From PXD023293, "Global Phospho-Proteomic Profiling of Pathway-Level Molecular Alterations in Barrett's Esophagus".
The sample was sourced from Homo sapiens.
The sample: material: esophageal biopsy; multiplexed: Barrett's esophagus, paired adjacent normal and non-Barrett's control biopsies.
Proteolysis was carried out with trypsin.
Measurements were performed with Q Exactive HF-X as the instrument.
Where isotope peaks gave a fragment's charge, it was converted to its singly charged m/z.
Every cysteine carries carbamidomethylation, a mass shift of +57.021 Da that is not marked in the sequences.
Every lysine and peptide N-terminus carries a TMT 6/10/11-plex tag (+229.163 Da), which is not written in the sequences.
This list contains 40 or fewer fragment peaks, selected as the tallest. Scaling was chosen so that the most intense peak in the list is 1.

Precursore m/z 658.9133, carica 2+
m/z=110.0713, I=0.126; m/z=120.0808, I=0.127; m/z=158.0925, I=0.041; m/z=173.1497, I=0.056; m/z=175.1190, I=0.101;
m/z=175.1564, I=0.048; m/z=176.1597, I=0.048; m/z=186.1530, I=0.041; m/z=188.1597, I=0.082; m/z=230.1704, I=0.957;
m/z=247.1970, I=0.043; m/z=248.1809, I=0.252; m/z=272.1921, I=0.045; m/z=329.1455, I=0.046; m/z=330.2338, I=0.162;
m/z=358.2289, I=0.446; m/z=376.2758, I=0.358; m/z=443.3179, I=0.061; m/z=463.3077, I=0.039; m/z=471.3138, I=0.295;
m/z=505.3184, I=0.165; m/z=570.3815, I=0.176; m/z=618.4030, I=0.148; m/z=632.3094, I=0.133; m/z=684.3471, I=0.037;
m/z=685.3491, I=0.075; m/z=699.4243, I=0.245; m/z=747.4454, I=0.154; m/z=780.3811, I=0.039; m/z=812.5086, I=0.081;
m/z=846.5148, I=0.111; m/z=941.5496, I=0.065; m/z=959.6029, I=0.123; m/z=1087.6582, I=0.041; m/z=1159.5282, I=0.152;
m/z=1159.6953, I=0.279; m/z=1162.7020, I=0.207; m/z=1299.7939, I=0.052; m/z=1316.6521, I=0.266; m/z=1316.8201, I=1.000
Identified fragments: cleaved tag (230.1704) | a1 (330.2338) | b1 (358.2289) | y1 (376.2758) | a2 (443.3179) | b2 (471.3138) | y2 (505.3184) | b3 (570.3815) | y3 (618.4030) | b4 (699.4243) | y4 (747.4454) | b5 (812.5086) | y5 (846.5148) | b6 (941.5496) | y6 (959.6029) | p (1316.8201)
Leading candidate: QLVEIEK
Confidence: 95%
PTMs: only the fixed ones
Chemical formula: C54[13C]8H107N11[15N]2O17
Calculated mass: 1315.8117 Da
Mass error: +0.3 ppm
Explained intensity: 66%
Bond coverage: 6 of 6
Measured neutral mass: 1315.812 Da